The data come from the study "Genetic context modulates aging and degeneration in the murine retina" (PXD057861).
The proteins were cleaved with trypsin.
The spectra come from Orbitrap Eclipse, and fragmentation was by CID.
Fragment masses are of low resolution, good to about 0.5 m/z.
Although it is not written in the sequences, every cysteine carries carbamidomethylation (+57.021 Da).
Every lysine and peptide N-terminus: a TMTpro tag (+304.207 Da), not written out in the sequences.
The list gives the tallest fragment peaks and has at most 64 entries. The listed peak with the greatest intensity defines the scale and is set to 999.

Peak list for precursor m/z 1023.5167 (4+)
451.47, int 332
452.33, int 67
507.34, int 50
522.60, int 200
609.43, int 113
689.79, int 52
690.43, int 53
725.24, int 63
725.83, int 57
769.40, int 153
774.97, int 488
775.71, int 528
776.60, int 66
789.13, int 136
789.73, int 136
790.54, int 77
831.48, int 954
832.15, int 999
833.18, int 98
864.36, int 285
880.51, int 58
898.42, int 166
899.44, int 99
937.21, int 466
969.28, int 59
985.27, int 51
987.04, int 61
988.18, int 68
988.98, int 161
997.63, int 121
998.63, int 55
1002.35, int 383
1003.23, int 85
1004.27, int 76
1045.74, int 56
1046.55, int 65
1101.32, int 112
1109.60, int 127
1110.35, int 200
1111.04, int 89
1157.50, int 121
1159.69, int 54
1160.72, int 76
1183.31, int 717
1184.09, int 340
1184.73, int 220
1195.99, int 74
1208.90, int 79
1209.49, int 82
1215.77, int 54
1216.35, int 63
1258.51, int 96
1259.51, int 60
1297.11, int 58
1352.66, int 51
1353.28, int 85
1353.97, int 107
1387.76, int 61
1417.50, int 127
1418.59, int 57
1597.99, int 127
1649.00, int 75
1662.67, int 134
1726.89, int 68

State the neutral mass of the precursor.
Multiplying (m/z − 1.00728) by 4 gives a neutral mass of 4090.038 Da.

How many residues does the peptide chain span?
31 residues in total.

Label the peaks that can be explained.
m/z 831.48: b13++
m/z 1183.31: b19++
m/z 774.97: b12++
m/z 1002.35: b16++
m/z 451.47: y1+
m/z 864.36: y12++
m/z 522.60: y2+
m/z 898.42: y5+
m/z 769.40: y4+
m/z 1417.50: b23++
m/z 1109.60: b18++
m/z 997.63: y6+
m/z 1157.50: y7+
m/z 609.43: y3+
m/z 899.44: y5+ M+1
m/z 1258.51: y8+
m/z 1726.89: y12+
m/z 452.33: y1+ M+1
m/z 1387.76: y9+
m/z 1259.51: y8+ M+1
m/z 998.63: y6+ M+1
m/z 1215.77: y18++
m/z 689.79: b10++
m/z 1352.66: b22++
m/z 507.34: b2+

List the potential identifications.
SDLRPGSTMEAVLPIMSQFPEIETCVECSAK
Probability correct: 99%